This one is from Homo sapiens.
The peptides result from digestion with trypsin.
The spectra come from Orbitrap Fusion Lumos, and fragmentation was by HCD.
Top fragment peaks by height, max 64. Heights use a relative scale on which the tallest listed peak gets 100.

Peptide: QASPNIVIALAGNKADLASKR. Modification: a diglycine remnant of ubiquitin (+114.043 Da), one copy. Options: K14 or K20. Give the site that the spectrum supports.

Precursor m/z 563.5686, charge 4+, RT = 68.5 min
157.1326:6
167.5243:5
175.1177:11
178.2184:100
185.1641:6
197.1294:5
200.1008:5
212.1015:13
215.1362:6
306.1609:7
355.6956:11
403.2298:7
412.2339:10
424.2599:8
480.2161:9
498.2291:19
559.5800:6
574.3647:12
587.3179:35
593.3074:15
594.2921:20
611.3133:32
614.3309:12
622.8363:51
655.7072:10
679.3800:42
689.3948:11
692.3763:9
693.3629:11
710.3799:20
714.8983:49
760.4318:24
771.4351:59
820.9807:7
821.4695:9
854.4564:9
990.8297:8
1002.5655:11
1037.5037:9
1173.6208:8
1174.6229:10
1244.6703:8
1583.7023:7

Modified at K14: QASPNIVIALAGNK(gg)ADLASKR. It is K14, and not K20, that fits y(5) at 574.3647 and y(7) at 760.4318.

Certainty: 99%
Ions assigned: 771.4351 [y(14)++]; 622.8363 [y(11)++]; 714.8983 [y(13)++]; 679.3800 [y(12)++]; 587.3179 [y(10)++]; 611.3133 [b(6)]; 760.4318 [y(7)]; 710.3799 [b(7)]; 594.2921 [b(6)-NH3]; 498.2291 [b(5)]; 593.3074 [b(6)-H2O]; 212.1015 [internal-PN]; 574.3647 [y(5)]; 614.3309 [y(11)-NH3++]; 689.3948 [y(6)]; 693.3629 [b(7)-NH3]; 175.1177 [y(1)]; 1002.5655 [y(8)]; 655.7072 [y(18)+++]; 1174.6229 [y(10) iso1]; 692.3763 [b(7)-H2O]; 480.2161 [b(5)-H2O]; 1244.6703 [y(11)]; 1173.6208 [y(10)]; 820.9807 [y(15)++]; 200.1008 [b(2)]